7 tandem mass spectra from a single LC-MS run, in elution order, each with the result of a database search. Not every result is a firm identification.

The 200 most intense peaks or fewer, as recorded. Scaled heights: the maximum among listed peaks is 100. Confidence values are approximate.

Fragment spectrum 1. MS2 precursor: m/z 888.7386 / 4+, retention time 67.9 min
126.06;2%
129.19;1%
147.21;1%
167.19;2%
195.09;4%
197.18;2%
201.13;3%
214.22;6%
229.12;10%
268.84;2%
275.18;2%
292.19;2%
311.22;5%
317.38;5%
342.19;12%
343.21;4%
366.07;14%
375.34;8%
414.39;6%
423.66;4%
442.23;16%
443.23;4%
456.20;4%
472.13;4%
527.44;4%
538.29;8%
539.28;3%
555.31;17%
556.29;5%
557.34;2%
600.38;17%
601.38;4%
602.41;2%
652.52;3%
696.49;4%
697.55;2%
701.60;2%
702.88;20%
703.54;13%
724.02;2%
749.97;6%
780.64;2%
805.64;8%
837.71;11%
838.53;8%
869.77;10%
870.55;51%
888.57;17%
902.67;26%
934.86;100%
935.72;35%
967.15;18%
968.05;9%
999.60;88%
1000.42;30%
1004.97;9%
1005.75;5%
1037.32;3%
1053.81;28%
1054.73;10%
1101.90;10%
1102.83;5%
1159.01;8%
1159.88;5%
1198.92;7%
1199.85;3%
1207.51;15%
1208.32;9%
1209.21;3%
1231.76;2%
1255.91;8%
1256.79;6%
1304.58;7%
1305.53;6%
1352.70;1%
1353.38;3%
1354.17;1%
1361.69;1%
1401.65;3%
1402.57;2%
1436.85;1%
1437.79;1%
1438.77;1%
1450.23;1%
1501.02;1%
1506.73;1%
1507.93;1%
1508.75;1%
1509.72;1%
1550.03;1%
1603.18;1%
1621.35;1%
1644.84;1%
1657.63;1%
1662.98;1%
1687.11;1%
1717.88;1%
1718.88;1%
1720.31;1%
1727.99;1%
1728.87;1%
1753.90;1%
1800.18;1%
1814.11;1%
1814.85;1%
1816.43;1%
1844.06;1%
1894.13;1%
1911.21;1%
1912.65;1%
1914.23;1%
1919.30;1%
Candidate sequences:
#1 VNPMIPPPPPPPPLPPPQHITGPKPLQDPEVQK picked at isotope +2 [80%]
#2 VNPMIPPPPPPPPLPPPQHITGPKPLQ(+0.98)DPEVQK picked at isotope +1 [10%]
Organism: Mus musculus
Interpreted peaks for the first candidate: y26^3 = 934.86; y28^3 = 999.60; y19^2 or y9 = 1053.81; y19^3 = 702.88; y27^3 = 967.15; y5 = 600.38; b5 = 555.31; b4 = 442.23; y22^2 = 1207.51; y23^3 = 837.71; y18^2 = 1004.97; b7^2 = 375.34; y21^2 = 1159.01; y23^2 = 1255.91; b5-NH3 = 538.29; y24^2 = 1304.58; b2 = 214.22; b5+i = 556.29; b3 = 311.22; y5+i = 601.38; b4+i = 443.23; b5-NH3+i = 539.28; y26^2 = 1401.65; b6 = 652.52

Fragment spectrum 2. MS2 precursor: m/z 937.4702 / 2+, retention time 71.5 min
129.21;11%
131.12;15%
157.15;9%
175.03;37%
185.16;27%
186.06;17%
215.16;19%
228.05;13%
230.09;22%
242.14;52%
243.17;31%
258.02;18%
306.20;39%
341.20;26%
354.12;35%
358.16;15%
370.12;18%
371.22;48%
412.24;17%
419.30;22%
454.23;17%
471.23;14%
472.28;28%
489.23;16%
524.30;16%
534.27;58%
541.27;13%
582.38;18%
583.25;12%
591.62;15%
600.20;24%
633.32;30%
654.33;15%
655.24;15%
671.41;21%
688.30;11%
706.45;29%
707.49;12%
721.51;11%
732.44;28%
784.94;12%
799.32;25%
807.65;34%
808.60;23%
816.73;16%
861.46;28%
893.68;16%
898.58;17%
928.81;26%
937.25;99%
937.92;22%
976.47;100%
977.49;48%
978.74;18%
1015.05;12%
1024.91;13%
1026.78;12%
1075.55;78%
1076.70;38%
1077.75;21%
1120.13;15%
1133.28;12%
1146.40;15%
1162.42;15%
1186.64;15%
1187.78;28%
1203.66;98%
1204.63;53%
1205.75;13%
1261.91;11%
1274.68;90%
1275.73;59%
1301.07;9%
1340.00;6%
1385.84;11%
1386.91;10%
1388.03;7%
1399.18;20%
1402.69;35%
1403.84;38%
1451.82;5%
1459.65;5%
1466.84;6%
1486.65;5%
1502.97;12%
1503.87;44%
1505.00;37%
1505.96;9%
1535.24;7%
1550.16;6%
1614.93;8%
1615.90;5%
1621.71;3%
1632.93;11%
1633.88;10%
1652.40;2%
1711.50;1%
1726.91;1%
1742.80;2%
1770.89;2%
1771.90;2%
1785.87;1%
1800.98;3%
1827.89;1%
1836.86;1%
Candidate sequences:
#1 LQQ(+0.98)TQAQVDEVVDIMR [75%]
#2 LQ(+0.98)QTQAQVDEVVDIMR [15%]
#3 LQQTQ(+0.98)AQVDEVVDIMR [5%]
Organism: Mus musculus
Interpreted peaks for the first candidate: y8 = 976.47; y10 = 1203.66; y11 = 1274.68; y9 = 1075.55; y11+i = 1275.73; y4 = 534.27; y10+i = 1204.63; b2 = 242.14; y8+i = 977.49; b3 = 371.22; y13 = 1503.87; y2 = 306.20; y9+i = 1076.70; y12+i = 1403.84; y1 = 175.03; y13+i = 1505.00; y12 = 1402.69; b3-NH3 = 354.12; y5 = 633.32; y7 = 861.46; y6 = 732.44; b4 = 472.28; p-H2O^2 = 928.81; b7 = 799.32; b5 = 600.20; y3 = 419.30; b6 = 671.41; b5-H2O = 582.38; b8 = 898.58; b4-H2O = 454.23; y8^2 = 489.23; b6-NH3 = 654.33; y14 = 1632.93; y14+i = 1633.88; y1-H2O = 157.15; y14-H2O = 1614.93; y14-H2O+i = 1615.90; y13-NH3 = 1486.65; y15-H2O = 1742.80

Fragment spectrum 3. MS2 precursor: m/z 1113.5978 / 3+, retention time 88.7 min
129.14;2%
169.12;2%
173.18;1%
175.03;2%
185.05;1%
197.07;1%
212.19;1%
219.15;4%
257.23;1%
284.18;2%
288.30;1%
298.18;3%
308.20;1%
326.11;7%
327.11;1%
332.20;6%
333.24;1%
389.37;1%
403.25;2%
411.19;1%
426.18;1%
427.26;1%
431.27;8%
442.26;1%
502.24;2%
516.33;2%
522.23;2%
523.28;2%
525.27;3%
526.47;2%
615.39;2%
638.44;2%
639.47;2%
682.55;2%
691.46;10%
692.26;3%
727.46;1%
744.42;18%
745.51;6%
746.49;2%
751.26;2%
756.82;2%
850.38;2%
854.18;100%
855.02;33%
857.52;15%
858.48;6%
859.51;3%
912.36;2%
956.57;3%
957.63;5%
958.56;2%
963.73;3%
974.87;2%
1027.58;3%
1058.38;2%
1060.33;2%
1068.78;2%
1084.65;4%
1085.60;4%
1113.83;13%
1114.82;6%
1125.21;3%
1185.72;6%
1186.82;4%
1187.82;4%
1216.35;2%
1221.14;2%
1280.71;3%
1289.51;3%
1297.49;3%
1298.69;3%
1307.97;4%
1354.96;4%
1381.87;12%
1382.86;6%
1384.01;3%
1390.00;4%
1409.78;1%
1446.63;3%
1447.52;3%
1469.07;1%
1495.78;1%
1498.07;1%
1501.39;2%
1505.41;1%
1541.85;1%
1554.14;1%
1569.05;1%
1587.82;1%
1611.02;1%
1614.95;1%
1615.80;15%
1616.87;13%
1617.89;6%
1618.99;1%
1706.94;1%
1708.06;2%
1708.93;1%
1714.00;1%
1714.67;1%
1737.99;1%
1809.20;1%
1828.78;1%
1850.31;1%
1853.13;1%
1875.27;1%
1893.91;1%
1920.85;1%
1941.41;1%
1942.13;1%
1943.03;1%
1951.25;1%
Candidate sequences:
#1 AFLVIADSLQQKDGEPPM(+15.99)PVTGAVLPSGNTLR picked at isotope +1 [80%]
#2 other [20%]
Interpreted peaks: y7 = 744.42; b15 = 1615.80; y8 = 857.52; b15+i = 1616.87; y14 = 1381.87; y14^2 = 691.46; b4 = 431.27; y7+i = 745.51; y8+i = 858.48; y12 = 1185.72; y14+i = 1382.86; b3 = 332.20; y11 = 1084.65; b27^2 = 1390.00; b2 = 219.15; y11+i = 1085.60; y9 = 956.57

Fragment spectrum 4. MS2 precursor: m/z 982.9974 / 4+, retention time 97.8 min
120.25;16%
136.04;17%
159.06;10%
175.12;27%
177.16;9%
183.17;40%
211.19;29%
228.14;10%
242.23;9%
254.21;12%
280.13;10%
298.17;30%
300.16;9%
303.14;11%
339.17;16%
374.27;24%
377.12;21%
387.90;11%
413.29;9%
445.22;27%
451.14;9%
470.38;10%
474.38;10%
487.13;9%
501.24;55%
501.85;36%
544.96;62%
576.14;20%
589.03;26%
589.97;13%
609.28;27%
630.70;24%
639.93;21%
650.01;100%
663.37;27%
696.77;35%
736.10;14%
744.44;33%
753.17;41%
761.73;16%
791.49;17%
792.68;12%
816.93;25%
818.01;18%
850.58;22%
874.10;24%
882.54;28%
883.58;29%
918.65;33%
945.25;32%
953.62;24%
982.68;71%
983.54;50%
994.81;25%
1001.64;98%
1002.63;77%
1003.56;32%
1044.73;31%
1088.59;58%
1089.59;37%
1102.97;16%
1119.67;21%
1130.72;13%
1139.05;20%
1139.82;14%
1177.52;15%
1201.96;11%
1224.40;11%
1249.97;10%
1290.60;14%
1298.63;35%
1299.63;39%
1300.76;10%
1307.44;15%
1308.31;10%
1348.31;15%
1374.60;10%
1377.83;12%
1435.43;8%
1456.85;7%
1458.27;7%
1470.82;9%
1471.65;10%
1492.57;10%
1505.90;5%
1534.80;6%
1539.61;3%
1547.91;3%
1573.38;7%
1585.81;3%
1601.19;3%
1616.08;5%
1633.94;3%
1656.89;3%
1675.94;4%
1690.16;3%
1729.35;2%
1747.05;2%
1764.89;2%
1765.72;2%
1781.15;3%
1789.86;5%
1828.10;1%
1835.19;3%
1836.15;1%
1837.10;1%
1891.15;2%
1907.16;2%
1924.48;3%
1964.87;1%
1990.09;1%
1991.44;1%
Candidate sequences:
#1 QTIAHQQQQLTNLQMAAVTM(+15.99)GFGDPLSPLQSMAAQR picked at isotope +2 [50%]
#2 Q(+0.98)TIAHQQQQLTNLQM(+15.99)AAVTMGFGDPLSPLQSMAAQR picked at isotope +1 [15%]
#3 QTIAHQQQQLTNLQM(+15.99)AAVTMGFGDPLSPLQSMAAQR picked at isotope +2 [5%]
#4 other [30%]
Interpreted peaks for the first candidate: y12^2 = 650.01; y9 = 1001.64; y9+i = 1002.63; y10^2 = 544.96; y10 = 1088.59; y9^2 = 501.24; b13^2 = 753.17; y10+i = 1089.59; b12^2 = 696.77; y12 = 1298.63; b19-H2O^2 = 1044.73; b15^2 = 882.54; y1 = 175.12; y4 = 445.22; y6 = 663.37; b10^2 = 589.03; b14^2 = 816.93; y3 = 374.27; b17^2 or y18-NH3^2 = 953.62; y22-H2O^2 = 1139.05; y5 = 576.14; y7 = 791.49; immonium F = 120.25; y14^2 = 736.10; y2 = 303.14; y14+i = 1471.65; b12-NH3 = 1374.60; y14 = 1470.82; y16-H2O = 1656.89; b15-NH3 = 1747.05

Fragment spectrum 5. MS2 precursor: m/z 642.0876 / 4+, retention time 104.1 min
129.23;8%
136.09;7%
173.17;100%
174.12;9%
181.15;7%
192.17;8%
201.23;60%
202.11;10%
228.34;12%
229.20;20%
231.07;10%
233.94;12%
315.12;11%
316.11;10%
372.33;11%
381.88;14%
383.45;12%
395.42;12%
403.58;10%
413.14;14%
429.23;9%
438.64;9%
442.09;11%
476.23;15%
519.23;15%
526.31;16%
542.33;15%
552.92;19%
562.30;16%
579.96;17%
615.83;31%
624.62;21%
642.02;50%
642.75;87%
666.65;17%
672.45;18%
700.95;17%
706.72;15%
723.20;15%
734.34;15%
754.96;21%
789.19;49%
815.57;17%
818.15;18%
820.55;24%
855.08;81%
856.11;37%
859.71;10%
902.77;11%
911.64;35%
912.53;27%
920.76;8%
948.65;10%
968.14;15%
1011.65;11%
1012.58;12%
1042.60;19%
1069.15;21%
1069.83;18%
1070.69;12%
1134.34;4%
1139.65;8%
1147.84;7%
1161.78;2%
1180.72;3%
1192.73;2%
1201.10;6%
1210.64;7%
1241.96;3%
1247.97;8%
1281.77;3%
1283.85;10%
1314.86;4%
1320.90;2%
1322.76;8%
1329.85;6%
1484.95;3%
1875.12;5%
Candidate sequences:
#1 SLDLDSIIAEVKAQYEDIAQ(+0.98)KSK [60%]
#2 SLDLDSIIAEVKAQ(+0.98)YEDIAQKSK [35%]
Organism: Homo sapiens
Interpreted peaks for the first candidate: a2 = 173.17; y15^2 = 855.08; b2 = 201.23; y21^3 = 789.19; y16^2 = 911.64; y19^2 = 1069.15; y13^2 = 754.96; b5-H2O = 526.31; y5 = 562.30; y17^2 = 968.14; y2 = 233.94; y18^2 = 1011.65; b4 = 429.23; y1-H2O = 129.23; immonium Y = 136.09; y10 = 1210.64; b22-H2O^2 = 1201.10; y11 = 1281.77; y10-H2O = 1192.73

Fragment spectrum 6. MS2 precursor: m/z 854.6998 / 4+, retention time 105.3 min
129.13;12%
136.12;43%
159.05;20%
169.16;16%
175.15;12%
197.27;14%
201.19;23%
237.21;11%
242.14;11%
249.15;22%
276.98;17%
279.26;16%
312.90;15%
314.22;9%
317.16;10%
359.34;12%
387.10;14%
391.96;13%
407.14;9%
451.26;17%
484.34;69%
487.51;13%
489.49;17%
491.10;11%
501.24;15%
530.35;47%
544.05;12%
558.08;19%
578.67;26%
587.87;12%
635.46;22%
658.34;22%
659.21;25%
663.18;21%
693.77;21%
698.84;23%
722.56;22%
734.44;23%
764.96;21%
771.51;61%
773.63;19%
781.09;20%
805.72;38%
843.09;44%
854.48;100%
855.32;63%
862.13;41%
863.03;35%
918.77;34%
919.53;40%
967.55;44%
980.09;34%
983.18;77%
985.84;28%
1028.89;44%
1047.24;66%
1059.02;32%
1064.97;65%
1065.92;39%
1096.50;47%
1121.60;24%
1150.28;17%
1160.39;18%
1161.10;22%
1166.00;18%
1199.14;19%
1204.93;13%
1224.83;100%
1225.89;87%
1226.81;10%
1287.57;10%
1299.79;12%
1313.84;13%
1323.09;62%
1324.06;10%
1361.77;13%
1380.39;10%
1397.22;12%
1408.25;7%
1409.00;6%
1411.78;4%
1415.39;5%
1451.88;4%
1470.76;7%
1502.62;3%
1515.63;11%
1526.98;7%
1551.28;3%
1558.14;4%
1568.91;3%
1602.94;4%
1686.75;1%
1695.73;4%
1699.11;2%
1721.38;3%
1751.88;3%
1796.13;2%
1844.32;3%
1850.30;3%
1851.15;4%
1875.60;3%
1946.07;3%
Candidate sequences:
#1 FESVHPNIYSIYELLERVEEPVLQNQIR picked at isotope +1 [99%]
Organism: Mus musculus; Order not fixed by the main ion series: F1-E2, S3-H5, P6-S10, E16-R17, V18-E19, P21-V22, N25-I27
Interpreted peaks: b20^2 = 1224.83; y16^2 = 983.18; y8^2 = 484.34; y26^3 = 1047.24; y17^2 = 1064.97; b22^2 = 1323.09; y6 = 771.51; y4 = 530.35; y9 = 1096.50; y8 = 967.55; immonium Y = 136.12; y14^2 = 862.13; y13^2 = 805.72; y15^2 = 918.77; y18^2 = 1121.60; y5 = 658.34; a2 = 249.15; y11^2 = 663.18; b19^2 = 1160.39; b2 = 276.98; b22-H2O^2 = 1313.84; b10^2 = 587.87; y1 = 175.15; b11 = 1287.57; y23^2 = 1408.25

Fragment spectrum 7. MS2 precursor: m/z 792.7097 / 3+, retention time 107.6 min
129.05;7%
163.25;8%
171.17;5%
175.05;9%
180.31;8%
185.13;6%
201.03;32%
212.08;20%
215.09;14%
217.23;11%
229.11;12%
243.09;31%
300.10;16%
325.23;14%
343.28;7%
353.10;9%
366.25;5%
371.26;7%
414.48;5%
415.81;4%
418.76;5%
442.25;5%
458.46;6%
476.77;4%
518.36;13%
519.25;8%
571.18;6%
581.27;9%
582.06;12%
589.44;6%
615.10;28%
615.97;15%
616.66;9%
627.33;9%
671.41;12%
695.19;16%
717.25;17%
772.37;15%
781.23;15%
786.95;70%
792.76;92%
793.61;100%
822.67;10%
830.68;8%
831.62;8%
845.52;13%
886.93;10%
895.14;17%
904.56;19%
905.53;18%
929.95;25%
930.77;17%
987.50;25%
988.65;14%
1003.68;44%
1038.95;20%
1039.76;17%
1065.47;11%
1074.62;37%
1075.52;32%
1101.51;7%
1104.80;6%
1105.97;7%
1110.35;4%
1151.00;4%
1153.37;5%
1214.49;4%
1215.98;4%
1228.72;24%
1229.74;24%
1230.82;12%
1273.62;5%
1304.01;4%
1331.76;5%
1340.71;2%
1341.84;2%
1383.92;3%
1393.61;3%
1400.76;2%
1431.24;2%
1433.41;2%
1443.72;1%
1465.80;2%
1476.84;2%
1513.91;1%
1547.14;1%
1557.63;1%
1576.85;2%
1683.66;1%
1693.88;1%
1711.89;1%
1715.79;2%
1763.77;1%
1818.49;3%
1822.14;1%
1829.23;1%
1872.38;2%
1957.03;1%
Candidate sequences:
#1 EVAAFAQFGSDLDAATQQLLSR plus a calcium ion in place of two protons (+37.947 Da), site not determined [90%]
Organism: Mus musculus
Interpreted peaks: p-H2O^3 = 786.95; y18^2 = 1003.68; y20^2 = 1074.62; a2 = 201.03; y9 = 987.50; y17^2 = 929.95; y19^2 = 1038.95; b7 = 717.25; b13^2 = 695.19; b3 = 300.10; y9+i = 988.65; b5 = 518.36; y7 = 845.52; b2 = 229.11; y20-H2O^2 = 1065.47; y11^2 = 627.33; b4-H2O = 353.10; y1 = 175.05; y15^2 = 830.68; b21^2 = 1101.51; b4 = 371.26; b6 = 589.44

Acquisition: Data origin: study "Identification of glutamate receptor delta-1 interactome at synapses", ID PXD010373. The sample under study is from Mus musculus. The study maps proteins that bind the glutamate receptor delta-1 (GluD1) at developing synapses, to explain how it organises inhibitory synapses. GluD1 was immunoprecipitated from synaptic membrane fractions of postnatal day 15 mouse brains in three independent replicates, each compared with a control pull-down using total rabbit IgG. Conditions of this sample: strain: Swiss; material: brain synaptic membrane fraction; time: postnatal day 15; extract: immunoprecipitation, on-bead tryptic digest. Proteins were digested with trypsin. Fragmentation by HCD; spectra measured on Orbitrap Fusion Lumos. Fragment tolerance: 0.5 m/z.